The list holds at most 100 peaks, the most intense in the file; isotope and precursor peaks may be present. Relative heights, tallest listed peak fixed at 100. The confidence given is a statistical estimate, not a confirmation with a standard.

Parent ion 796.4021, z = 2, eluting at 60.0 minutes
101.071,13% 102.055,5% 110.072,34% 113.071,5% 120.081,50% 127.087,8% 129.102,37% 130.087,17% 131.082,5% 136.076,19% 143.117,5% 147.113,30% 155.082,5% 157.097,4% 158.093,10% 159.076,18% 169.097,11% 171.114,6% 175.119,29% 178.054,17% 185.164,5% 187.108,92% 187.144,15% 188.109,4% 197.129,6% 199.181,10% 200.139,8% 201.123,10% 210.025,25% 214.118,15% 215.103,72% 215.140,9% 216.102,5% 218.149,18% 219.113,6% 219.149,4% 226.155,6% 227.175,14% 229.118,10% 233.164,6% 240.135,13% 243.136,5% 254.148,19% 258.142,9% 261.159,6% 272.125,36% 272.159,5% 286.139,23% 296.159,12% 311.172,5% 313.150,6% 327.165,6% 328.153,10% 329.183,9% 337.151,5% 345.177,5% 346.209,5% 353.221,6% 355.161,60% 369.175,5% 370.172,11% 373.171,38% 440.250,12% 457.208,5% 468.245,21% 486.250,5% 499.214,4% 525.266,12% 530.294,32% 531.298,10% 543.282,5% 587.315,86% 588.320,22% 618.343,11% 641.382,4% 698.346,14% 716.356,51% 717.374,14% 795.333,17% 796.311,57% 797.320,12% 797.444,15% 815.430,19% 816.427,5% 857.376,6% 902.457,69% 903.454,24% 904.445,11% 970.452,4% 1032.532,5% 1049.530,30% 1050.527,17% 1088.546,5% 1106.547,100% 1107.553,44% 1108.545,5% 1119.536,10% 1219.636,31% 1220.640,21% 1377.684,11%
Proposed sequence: DVGTLGFSVEGPSQAK
ID confidence: 99%
Modifications: none
Monoisotopic mass: 1590.7890 Da
Error: +0.4 ppm
Intensity explained: 74%
From protein: Filamin-A (FLNA, P21333)
Residues: 605-620
Taxon: Homo sapiens
Precursor neutral mass: 1590.790 Da
Labelled peaks:
1106.55,y11
187.11,a2
587.32,y6
215.10,b2
902.46,y9
355.16,b4-H2O
716.36,y7
120.08,imm. F
1107.55,y11+i
373.17,b4
129.10,y1-H2O
272.13,b3
530.29,y5
1219.64,y12
147.11,y1
1049.53,y10
903.45,y9+i
286.14,VEG internal
588.32,y6+i
1220.64,y12+i
468.25,b5-H2O
254.15,GTL-H2O internal
815.43,y8
159.08,GT internal
218.15,y2
1050.53,y10+i
130.09,y1-NH3
187.14,TL-CO internal
698.35,y7-H2O
101.07,imm. Q
240.14,VGT-H2O internal
525.27,y10(2+)
1377.68,y14
370.17,GPSQ internal
531.30,y5+i
229.12,VE internal
201.12,y2-NH3
329.18,y3-NH3
215.14,TL internal
258.14,VGT internal
127.09,GP-CO internal
200.14,y2-H2O
197.13,TL-H2O internal
313.15,PSQ internal
171.11,LG internal
155.08,GP internal
131.08,GT-CO internal
102.06,imm. E
816.43,y8+i
346.21,y3
345.18,a4
1088.55,y11-H2O
486.25,b5
543.28,b6
272.16,GTL internal
143.12,LG-CO internal
157.10,VG internal
188.11,a2+i

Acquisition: The sample was sourced from Homo sapiens. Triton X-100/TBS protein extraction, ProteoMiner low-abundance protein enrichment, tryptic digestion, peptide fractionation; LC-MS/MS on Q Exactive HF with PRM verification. Fragmentation was carried out by HCD.